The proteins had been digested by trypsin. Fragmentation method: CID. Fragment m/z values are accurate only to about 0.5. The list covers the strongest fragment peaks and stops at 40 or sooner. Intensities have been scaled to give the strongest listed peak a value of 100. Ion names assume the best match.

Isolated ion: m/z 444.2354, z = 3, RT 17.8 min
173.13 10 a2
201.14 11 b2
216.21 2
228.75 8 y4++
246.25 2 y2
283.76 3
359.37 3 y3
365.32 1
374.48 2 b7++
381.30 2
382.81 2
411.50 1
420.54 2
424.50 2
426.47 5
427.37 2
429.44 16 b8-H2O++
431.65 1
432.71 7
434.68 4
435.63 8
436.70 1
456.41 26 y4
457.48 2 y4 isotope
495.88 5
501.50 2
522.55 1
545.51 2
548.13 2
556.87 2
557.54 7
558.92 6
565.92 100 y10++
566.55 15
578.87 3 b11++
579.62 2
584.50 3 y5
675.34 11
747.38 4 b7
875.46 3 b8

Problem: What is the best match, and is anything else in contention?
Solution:
1. SISKDSEQPLAR | firm

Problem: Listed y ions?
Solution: y2, y3, y4, y5 and y10.

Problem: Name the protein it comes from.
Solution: Endoplasmin (CGI_10025730, K1QX26), residues 169 to 180; it is shared, with other genes numbering 2.

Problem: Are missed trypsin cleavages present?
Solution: 1 skipped, after K4.

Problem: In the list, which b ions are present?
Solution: b2, b7, b8 and b11.